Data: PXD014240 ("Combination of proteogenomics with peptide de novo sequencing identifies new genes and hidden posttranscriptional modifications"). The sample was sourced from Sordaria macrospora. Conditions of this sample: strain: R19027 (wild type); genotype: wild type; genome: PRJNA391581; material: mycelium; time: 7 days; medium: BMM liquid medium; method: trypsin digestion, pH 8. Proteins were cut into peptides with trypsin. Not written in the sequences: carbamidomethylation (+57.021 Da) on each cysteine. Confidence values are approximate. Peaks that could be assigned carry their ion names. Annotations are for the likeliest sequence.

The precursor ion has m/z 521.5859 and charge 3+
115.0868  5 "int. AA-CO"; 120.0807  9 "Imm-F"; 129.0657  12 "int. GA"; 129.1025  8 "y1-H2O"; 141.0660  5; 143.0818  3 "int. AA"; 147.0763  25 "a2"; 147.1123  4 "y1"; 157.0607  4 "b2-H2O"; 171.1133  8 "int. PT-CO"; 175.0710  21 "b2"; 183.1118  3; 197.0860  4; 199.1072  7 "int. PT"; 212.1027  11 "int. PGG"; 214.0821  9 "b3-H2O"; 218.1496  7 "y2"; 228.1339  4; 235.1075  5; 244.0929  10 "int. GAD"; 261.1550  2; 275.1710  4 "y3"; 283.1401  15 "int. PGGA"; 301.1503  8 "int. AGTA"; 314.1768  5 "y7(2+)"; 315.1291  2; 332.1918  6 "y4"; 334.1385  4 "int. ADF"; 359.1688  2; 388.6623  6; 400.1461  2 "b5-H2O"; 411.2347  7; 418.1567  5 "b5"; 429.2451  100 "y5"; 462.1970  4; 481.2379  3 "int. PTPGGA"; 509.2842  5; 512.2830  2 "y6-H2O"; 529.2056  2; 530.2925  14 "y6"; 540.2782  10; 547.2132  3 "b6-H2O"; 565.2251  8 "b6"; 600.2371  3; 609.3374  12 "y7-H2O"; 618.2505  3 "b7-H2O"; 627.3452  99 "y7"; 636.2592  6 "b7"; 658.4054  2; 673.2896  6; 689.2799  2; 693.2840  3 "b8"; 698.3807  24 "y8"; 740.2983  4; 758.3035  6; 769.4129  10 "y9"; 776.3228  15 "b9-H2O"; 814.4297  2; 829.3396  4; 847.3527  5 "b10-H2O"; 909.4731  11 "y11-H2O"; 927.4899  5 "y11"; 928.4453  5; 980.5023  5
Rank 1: SSGADFAGTAAPTPGGAK
Probability: 99%
Modified residues: none; Precursor error: -0.9 ppm; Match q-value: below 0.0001; Protein's organism: Sordaria macrospora; Observed mass: 1561.736 Da; Order taken from the database: G3-D5